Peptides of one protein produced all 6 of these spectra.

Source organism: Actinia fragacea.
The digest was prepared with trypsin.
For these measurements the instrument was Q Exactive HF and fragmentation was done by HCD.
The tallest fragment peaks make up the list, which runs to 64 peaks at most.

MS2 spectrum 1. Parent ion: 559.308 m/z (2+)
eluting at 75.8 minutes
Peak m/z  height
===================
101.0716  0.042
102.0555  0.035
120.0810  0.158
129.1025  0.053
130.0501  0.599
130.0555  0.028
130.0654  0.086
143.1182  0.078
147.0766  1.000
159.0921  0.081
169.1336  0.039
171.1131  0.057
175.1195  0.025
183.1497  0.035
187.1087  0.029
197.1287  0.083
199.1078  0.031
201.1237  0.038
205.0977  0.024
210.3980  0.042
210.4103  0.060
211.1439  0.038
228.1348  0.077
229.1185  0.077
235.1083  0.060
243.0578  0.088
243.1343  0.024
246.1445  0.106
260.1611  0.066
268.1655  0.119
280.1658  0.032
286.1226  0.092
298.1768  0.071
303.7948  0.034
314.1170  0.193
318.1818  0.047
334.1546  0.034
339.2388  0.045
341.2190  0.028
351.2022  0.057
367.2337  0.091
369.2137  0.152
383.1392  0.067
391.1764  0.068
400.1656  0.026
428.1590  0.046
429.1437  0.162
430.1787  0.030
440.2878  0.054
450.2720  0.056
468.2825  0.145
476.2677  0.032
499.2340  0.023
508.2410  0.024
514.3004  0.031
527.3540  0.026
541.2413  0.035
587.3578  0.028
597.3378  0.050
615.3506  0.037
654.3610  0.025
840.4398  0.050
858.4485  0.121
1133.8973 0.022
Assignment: TPVAVFWGIQ
Conf.: 98%
Next best: nothing close
Ion assignments:
147.0766: y1 +Q
260.1611: y2 +I
199.1078: b2 +TP
298.1768: b3 +V
369.2137: b4 +A
468.2825: b5 +V
615.3506: b6 +F
858.4485: b8 +WG
130.0501: y1-NH3
243.1343: y2-NH3
280.1658: b3-H2O
351.2022: b4-H2O
450.2720: b5-H2O
597.3378: b6-H2O
840.4398: b8-H2O
171.1131: a2
341.2190: a4
440.2878: a5
587.3578: a6
169.1336: internal-PV-CO
197.1287: internal-PV
268.1655: internal-PVA
318.1818: internal-AVF
334.1546: internal-FW
367.2337: internal-PVAV
391.1764: internal-FWG
514.3004: internal-PVAVF
101.0716: immonium Q
120.0810: immonium F
159.0921: immonium W

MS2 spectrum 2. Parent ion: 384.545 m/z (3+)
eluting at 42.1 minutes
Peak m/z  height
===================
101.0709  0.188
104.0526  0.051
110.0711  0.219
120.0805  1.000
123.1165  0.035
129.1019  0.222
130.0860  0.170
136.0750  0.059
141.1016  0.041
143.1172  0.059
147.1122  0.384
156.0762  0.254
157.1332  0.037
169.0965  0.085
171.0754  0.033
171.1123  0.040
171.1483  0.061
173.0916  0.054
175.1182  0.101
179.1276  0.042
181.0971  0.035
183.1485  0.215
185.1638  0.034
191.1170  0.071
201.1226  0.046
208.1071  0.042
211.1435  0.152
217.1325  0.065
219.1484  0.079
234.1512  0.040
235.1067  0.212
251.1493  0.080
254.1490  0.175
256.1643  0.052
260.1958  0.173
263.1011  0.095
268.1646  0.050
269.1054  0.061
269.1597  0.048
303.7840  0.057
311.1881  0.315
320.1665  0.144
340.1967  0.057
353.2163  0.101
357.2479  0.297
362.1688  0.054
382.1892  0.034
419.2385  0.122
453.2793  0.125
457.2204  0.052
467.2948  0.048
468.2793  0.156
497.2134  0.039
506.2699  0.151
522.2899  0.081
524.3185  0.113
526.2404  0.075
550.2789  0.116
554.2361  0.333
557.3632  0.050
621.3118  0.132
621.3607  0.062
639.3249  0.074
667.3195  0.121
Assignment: N[Deamidated]MHLGIQPLK
Conf.: 99%
Next best: nothing close
Ion assignments:
147.1122: y1 +K
260.1958: y2 +L
357.2479: y3 +P
179.1276: y3²⁺
453.2793: y8²⁺
497.2134: b4
554.2361: b5 +G
667.3195: b6 +I
129.1019: y1-H2O
130.0860: y1-NH3
467.2948: y4-H2O
468.2793: y4-NH3
269.1054: b5-NH3²⁺
526.2404: a5
639.3249: a6
382.1892: internal-MHL
101.0709: immonium Q
104.0526: immonium M
110.0711: immonium H

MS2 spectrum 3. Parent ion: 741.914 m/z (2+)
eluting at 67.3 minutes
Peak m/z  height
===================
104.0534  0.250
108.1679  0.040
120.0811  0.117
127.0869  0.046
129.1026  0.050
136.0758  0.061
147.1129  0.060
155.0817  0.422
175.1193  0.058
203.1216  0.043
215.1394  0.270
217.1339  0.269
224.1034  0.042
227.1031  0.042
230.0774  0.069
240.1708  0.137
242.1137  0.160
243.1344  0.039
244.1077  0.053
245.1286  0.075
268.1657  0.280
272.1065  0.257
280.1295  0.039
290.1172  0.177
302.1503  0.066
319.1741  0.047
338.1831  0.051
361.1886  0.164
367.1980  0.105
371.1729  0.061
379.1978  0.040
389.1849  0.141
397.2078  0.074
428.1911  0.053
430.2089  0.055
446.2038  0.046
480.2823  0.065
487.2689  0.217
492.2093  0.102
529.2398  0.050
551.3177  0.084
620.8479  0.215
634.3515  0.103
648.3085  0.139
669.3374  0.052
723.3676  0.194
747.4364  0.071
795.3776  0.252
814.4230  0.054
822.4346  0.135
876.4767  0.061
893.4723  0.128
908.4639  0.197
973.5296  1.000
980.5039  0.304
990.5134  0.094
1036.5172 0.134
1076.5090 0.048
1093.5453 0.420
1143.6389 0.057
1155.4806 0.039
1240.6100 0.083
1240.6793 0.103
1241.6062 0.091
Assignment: EIPGLPELTTIGSR
Conf.: 99%
Next best: nothing close
Ion assignments:
175.1193: y1 +R
319.1741: y3 +GS
634.3515: y6 +TTI
747.4364: y7 +L
876.4767: y8 +E
973.5296: y9 +P
487.2689: y9²⁺
1143.6389: y11 +GL
1240.6793: y12 +P
620.8479: y12²⁺
243.1344: b2 +EI
397.2078: b4 +PG
379.1978: b4-H2O
215.1394: a2
268.1657: internal-IPG

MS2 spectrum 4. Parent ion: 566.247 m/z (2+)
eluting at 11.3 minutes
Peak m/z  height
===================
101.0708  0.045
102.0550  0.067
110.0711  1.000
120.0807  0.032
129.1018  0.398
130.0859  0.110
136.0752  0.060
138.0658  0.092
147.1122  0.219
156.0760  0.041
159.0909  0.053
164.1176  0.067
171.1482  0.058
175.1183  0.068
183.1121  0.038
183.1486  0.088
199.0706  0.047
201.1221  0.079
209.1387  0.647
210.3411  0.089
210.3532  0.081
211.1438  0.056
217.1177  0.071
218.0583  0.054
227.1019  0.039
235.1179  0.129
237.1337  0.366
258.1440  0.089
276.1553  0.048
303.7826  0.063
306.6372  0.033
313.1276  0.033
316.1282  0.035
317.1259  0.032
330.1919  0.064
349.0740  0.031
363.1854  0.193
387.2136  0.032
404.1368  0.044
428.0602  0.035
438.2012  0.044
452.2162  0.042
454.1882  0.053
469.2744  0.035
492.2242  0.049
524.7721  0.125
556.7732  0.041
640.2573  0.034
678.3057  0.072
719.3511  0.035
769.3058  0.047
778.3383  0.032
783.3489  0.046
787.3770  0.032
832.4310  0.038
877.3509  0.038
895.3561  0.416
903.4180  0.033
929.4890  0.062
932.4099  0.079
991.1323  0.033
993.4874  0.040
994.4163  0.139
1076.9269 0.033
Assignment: HVGC[Carbamidomethyl]WESEK
Conf.: 99%
Next best: nothing close
Ion assignments:
147.1122: y1 +K
276.1553: y2 +E
363.1854: y3 +S
492.2242: y4 +E
678.3057: y5 +W
895.3561: y7 +GC[Carbamidomethyl]
994.4163: y8 +V
237.1337: b2 +HV
454.1882: b4 +GC[Carbamidomethyl]
640.2573: b5 +W
769.3058: b6 +E
129.1018: y1-H2O
130.0859: y1-NH3
258.1440: y2-H2O
877.3509: y7-H2O
209.1387: a2
218.0583: internal-GC[Carbamidomethyl]
316.1282: internal-WE
317.1259: internal-VGC[Carbamidomethyl]
404.1368: internal-GC[Carbamidomethyl]W
102.0550: immonium E
110.0711: immonium H
159.0909: immonium W

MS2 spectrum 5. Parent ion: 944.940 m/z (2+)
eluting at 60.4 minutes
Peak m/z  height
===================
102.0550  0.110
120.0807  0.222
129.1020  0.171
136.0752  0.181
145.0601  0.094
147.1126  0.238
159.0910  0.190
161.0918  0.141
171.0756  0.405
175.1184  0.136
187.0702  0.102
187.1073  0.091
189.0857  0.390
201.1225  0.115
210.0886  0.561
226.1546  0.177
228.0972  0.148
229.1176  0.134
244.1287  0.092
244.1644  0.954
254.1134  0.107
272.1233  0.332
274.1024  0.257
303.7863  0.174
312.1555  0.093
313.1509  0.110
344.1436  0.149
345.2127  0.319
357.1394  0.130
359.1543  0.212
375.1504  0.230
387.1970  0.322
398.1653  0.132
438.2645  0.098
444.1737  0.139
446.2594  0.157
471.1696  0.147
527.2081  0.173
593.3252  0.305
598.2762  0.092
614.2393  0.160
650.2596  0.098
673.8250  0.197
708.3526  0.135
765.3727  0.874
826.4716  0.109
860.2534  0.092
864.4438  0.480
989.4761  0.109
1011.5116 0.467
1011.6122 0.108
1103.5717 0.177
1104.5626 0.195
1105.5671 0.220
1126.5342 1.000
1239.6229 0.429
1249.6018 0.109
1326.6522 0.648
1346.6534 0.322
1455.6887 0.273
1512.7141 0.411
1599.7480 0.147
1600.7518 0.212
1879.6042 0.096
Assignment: TSTSGESLDFVGDFTTPK
Conf.: 99%
Next best: nothing close
Ion assignments:
147.1126: y1 +K
244.1644: y2 +P
345.2127: y3 +T
446.2594: y4 +T
593.3252: y5 +F
708.3526: y6 +D
765.3727: y7 +G
864.4438: y8 +V
1011.5116: y9 +F
1126.5342: y10 +D
1239.6229: y11 +L
1326.6522: y12 +S
1455.6887: y13 +E
1512.7141: y14 +G
1599.7480: y15 +S
189.0857: b2 +TS
650.2596: b7
129.1020: y1-H2O
226.1546: y2-H2O
171.0756: b2-H2O
272.1233: b3-H2O
359.1543: b4-H2O
161.0918: a2
145.0601: internal-SG
187.0702: internal-GE
201.1225: internal-SL
229.1176: internal-LD
274.1024: internal-SGE
375.1504: internal-TSGE
102.0550: immonium E
120.0807: immonium F
1600.7518: y15 M+1

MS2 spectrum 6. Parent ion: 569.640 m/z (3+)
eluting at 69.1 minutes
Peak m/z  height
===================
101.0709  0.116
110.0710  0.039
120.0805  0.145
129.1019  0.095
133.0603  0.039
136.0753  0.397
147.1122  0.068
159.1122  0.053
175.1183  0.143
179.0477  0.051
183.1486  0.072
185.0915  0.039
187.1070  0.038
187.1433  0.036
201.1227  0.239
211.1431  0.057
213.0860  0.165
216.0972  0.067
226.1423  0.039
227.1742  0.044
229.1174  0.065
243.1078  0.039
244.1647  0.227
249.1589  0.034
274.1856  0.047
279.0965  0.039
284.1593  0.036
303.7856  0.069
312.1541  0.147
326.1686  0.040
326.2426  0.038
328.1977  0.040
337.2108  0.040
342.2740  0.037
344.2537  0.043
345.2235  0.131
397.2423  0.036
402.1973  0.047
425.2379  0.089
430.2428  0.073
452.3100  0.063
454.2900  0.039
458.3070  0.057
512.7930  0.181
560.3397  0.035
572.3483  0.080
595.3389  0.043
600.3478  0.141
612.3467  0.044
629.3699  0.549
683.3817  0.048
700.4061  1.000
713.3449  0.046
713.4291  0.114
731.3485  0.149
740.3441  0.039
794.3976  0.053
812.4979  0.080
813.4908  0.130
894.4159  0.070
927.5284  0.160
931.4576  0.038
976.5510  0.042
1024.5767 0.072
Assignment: VSQSTLDYIAGNLGLR
Conf.: 99%
Next best: nothing close
Ion assignments:
175.1183: y1 +R
345.2235: y3 +GL
458.3070: y4 +L
572.3483: y5 +N
629.3699: y6 +G
700.4061: y7 +A
813.4908: y8 +I
976.5510: y9 +Y
187.1070: b2 +VS
402.1973: b4 +QS
731.3485: b7 +TLD
894.4159: b8 +Y
328.1977: y3-NH3
612.3467: y6-NH3
683.3817: y7-NH3
713.3449: b7-H2O
159.1122: a2
201.1227: internal-LD-CO
216.0972: internal-SQ
229.1174: internal-LD
243.1078: internal-AGN
279.0965: internal-DY
101.0709: immonium Q
136.0753: immonium Y

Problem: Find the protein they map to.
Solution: beta-N-acetylhexosaminidase (LOC116300351, A0A6P8IF06, Actinia tenebrosa).